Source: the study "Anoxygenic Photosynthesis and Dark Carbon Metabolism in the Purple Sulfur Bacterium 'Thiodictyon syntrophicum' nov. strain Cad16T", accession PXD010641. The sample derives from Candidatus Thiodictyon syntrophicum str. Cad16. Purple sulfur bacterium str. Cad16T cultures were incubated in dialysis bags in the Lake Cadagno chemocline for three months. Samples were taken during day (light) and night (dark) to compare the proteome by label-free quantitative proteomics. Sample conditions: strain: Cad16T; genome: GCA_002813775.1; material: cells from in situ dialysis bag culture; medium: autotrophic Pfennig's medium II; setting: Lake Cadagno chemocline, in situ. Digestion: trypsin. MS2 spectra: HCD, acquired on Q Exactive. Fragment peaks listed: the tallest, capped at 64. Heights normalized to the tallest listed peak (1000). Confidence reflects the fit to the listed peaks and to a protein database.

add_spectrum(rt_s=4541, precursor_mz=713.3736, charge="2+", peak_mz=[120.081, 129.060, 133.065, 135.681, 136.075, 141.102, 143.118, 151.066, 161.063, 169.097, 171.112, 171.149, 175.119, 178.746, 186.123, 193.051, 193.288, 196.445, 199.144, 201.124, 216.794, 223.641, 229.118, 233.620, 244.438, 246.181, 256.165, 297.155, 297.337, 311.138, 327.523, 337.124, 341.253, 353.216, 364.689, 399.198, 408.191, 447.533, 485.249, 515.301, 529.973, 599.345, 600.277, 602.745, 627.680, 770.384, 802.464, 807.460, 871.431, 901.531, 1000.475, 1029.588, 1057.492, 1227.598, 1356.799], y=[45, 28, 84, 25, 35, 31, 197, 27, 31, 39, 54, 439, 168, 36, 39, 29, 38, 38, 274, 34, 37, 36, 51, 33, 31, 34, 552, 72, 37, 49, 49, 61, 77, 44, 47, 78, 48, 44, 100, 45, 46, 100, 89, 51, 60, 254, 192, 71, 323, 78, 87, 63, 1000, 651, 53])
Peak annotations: 175.119: y1 +R; 485.249: y3 +YF; 600.277: y4 +D; 770.384: y6 +GL; 871.431: y7 +T; 1000.475: y8 +E; 1057.492: y9 +G; 1227.598: y11 +GI; 199.144: b2 +VV; 256.165: b3 +G; 171.149: a2; 143.118: internal GI-CO; 171.112: internal GI; 201.124: internal LD-CO; 229.118: internal LD; 311.138: internal YF; 120.081: F immonium; 136.075: Y immonium
Putative peptide: VVGIGETGLDYFR
Estimated confidence: 0.99
Modified residues: none
Monoisotopic mass: 1424.7300 Da
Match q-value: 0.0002
Taxon: Candidatus Thiodictyon